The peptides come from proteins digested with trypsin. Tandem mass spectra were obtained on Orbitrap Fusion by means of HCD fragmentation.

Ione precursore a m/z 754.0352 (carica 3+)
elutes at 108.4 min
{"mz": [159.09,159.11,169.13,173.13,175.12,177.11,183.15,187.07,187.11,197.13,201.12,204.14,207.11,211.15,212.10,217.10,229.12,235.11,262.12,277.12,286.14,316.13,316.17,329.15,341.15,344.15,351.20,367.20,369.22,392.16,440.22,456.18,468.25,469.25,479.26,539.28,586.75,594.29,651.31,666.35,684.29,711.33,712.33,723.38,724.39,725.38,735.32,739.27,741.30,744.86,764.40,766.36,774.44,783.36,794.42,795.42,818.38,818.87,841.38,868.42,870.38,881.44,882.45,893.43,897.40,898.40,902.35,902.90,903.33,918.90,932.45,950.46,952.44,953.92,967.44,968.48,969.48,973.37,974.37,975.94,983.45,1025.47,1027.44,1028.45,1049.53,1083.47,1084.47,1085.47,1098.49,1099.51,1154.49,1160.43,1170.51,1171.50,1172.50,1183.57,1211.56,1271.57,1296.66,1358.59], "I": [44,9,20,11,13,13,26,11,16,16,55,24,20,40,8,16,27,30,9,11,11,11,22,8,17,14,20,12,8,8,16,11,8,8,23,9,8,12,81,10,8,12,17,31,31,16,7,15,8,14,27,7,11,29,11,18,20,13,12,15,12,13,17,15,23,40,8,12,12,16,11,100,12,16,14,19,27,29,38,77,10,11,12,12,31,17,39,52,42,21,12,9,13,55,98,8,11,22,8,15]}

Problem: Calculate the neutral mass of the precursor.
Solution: The neutral mass is 2259.084 Da, from (m/z − 1.00728) × 3.

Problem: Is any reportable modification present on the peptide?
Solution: No, none to report.

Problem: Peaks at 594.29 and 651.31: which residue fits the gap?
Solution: The peaks are 57.02 apart, matching glycine (G) with residue mass 57.02.

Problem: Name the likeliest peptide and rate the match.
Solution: DLDPNEVWEIVGELGDGAFGK
Chance of being right: 0.99

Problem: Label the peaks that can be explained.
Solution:
204.14	y2
351.20	y3
479.26	y5
594.29	y6
651.31	y7
764.40	y8
893.43	y9
950.46	y10
1049.53	y11
229.12	b2
344.15	b3
684.29	b6
783.36	b7
1098.49	b9
1211.56	b10
187.11	y2-NH3
932.45	y10-H2O
201.12	a2
1183.57	a10
286.14	int. VGE
341.15	int. PNE
440.22	int. LDPN
456.18	int. DPNE
159.09	W immonium

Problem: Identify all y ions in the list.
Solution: y2, y3, y5, y6, y7, y8, y9, y10 and y11.